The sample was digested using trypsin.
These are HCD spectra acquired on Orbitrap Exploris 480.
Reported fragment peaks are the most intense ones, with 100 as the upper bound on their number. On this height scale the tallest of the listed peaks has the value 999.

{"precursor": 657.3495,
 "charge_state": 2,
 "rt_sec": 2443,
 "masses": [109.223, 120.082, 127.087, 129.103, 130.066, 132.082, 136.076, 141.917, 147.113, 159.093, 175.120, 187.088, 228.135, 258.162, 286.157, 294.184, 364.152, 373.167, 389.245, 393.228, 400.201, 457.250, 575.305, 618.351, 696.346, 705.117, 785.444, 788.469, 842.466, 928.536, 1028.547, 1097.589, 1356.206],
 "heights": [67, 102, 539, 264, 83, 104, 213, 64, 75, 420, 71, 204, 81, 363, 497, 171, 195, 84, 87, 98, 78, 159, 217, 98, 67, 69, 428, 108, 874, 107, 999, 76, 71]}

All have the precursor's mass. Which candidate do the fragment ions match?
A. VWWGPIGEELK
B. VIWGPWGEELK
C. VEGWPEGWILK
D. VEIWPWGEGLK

A; VWWGPIGEELK. Matches among the b and y ions: 8 for A, 3 for B, 3 for C and 1 for D.

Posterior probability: 0.99
Annotation: y(1) at 147.113; y(3) at 389.245; y(5) at 575.305; y(7) at 785.444; y(7)++ at 393.228; y(8) at 842.466; y(9) at 1028.547; b(2) at 286.157; y(1)-H2O at 129.103; a(2) at 258.162; internal WW at 373.167; immonium W at 159.093